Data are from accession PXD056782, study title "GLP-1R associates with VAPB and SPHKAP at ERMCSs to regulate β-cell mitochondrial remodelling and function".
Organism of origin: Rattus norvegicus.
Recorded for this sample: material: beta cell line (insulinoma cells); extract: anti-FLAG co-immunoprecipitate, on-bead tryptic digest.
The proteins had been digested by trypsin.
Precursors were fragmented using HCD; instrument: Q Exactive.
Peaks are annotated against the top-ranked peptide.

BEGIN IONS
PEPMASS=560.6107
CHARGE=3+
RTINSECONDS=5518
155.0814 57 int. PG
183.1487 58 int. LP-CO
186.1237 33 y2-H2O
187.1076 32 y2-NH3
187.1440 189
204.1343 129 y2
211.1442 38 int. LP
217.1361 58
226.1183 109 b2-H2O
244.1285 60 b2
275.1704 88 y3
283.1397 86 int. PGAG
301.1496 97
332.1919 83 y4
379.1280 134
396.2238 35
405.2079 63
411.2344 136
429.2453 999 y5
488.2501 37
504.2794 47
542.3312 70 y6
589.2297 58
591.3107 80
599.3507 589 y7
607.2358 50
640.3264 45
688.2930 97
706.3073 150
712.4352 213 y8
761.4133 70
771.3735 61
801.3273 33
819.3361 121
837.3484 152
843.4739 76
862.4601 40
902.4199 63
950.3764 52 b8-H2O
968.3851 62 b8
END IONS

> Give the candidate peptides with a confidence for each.
KDCEVVM[+15.9949]M[+15.9949]IGLPGAGK
How sure: 99%

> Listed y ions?
y2, y3, y4, y5, y6, y7 and y8.

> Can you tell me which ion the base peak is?
At m/z 429.2453: y5, corresponding to the last 5 residues (PGAGK), charge 1+.

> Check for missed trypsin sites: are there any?
1 missed, following K1.